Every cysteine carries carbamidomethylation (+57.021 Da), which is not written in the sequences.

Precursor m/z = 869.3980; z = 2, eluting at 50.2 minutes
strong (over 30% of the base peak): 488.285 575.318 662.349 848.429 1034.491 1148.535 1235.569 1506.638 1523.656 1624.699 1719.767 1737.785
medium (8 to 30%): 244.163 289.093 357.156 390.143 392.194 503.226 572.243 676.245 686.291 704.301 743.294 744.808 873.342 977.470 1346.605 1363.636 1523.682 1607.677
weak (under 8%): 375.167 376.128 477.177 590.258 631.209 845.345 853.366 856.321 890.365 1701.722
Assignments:
- 244.163: y(2) +PK
- 488.285: y(4) +PF
- 575.318: y(5) +S
- 662.349: y(6) +S
- 848.429: y(7) +W
- 977.470: y(8) +E
- 1034.491: y(9) +G
- 1148.535: y(10) +N
- 1235.569: y(11) +S
- 1523.656: y(13) +CQ
- 1624.699: y(14) +T
- 375.167: b(3) +ITC
- 503.226: b(4) +Q
- 590.258: b(5) +S
- 704.301: b(6) +N
- 890.365: b(8) +GE
- 1346.605: y(12)-NH3
- 1506.638: y(13)-NH3
- 1607.677: y(14)-NH3
- 357.156: b(3)-H2O
- 572.243: b(5)-H2O
- 686.291: b(6)-H2O
- 873.342: b(8)-NH3
- 1737.785: precursor
- 289.093: internal-CQ
- 376.128: internal-CQS
- 390.143: internal-TCQ
- 477.177: internal-TCQS
First choice: ITCQSNGEWSSPFPK [0.99]
Theoretical neutral mass: 1736.7828 Da
Precursor error: -0.8 ppm
Bond coverage: 12 of 14
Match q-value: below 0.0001
Residues whose order the peaks leave open: P12-F13, P14-K15

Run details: The sample was digested using trypsin. The instrument was timsTOF Pro.